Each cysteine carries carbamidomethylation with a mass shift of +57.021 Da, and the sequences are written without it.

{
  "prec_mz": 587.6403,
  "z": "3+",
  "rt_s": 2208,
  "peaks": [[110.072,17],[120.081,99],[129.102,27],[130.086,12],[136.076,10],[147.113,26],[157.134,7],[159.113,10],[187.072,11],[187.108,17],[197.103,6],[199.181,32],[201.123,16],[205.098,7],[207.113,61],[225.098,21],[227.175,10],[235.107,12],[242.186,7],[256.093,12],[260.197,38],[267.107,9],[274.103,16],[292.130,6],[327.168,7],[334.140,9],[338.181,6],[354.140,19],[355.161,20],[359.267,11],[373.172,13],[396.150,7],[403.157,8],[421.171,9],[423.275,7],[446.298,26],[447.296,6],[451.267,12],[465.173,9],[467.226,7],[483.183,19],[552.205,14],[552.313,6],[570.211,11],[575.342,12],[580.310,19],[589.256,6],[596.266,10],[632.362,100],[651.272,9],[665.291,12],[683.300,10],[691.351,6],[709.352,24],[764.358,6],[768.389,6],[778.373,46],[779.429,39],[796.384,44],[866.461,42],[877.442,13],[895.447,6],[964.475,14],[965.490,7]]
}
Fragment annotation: 110.072 -> immonium H, 120.081 -> immonium F, 129.102 -> y1-H2O, 130.086 -> y1-NH3, 147.113 -> y1, 159.113 -> internal-SV-CO, 187.072 -> internal-GE, 187.108 -> internal-SV, 197.103 -> internal-SH-CO, 199.181 -> a2, 201.123 -> internal-LS, 205.098 -> internal-FG, 207.113 -> internal-SF-CO, 225.098 -> internal-SH, 227.175 -> b2, 235.107 -> internal-SF, 242.186 -> y2-H2O, 256.093 -> internal-GES-H2O, 260.197 -> y2, 267.107 -> internal-HE, 274.103 -> internal-GES, 292.130 -> internal-SFG, 334.140 -> internal-FGE, 338.181 -> internal-LSH, 354.140 -> internal-SHE, 359.267 -> y3, 373.172 -> internal-GESV, 396.150 -> internal-HEE, 421.171 -> internal-SFGE, 423.275 -> a4, 446.298 -> y4, 451.267 -> b4, 467.226 -> internal-LSHE, 483.183 -> internal-SHEE, 552.313 -> a5, 575.342 -> y5, 580.310 -> b5, 632.362 -> y6, 709.352 -> b6, 768.389 -> a7, 778.373 -> b7-H2O, 779.429 -> y7, 796.384 -> b7, 866.461 -> y8, 877.442 -> b8-H2O, 895.447 -> b8, 964.475 -> b9-H2O
Proposed peptides:
1. LLSHEESVSFGESVLK: firm, 99%
Modifications: none | Molecular formula: C78H125N19O27 | Monoisotopic mass: 1759.8992 Da | Matched intensity: 86% | Observed mass: 1759.899 Da | Order not shown by the fragments: S3-H4

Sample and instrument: Sample details: run type: standard. The data were collected using HCD fragmentation. The sample consists of synthetic peptides.